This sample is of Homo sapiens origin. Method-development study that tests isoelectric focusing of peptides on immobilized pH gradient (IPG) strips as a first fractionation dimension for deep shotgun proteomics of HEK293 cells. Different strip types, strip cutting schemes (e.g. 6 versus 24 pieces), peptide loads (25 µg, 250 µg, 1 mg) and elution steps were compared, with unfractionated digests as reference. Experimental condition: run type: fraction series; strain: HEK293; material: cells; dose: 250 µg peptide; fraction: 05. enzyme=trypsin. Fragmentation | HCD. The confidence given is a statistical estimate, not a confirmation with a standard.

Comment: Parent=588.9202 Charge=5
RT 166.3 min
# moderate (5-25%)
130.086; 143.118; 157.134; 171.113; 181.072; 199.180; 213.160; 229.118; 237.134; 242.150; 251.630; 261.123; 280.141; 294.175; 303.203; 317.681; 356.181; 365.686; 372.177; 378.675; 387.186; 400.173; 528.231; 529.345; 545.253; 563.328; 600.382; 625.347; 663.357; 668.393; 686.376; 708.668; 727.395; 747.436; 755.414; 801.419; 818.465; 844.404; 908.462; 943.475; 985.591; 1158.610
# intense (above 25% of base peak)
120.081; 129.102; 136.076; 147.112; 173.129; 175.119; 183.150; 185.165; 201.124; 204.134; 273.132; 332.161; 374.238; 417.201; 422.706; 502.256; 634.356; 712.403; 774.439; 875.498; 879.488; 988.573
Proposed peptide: (carb)-HVHQIDAVLLSHPDPLHLGALPYAVGK
ID confidence: firm
PTMs: carbamylation on the N-terminus; Elemental formula: C135H210N38O36; Theoretical neutral mass: 2939.5770 Da; Matched intensity: 66%; Protein: Cleavage and polyadenylation specificity factor subunit 2 (CPSF2, Q9P2I0); Residues: 51-77; Taxon: Homo sapiens; Precursor neutral mass: 2939.565 Da; Residues whose order the peaks leave open: I5-D6, L9-H12, P13-D14, P15-L16, P22-Y23
Interpreted peaks:
129.10: y1-H2O
130.09: y1-NH3
136.08: Imm-Y
143.12: AV-CO internal
147.11: y1
171.11: AV internal
173.13: LS-CO internal
181.07: b1
185.17: VL-CO internal
201.12: LS internal
204.13: y2
213.16: VL internal
229.12: ID internal
237.13: VH internal
242.15: QI internal
261.12: PY internal
273.13: b4++
280.14: b2
303.20: y3
317.68: y6++
332.16: PYA internal
374.24: y4
378.68: b6-NH3++
387.19: b6++
417.20: b3
422.71: b7++
528.23: b4-NH3
545.25: b4
563.33: y11++
634.36: y6
668.39: y13++
747.44: y7
774.44: y15++
818.47: y8
844.40: b7
875.50: y9
908.46: b16++
943.48: b8
988.57: y10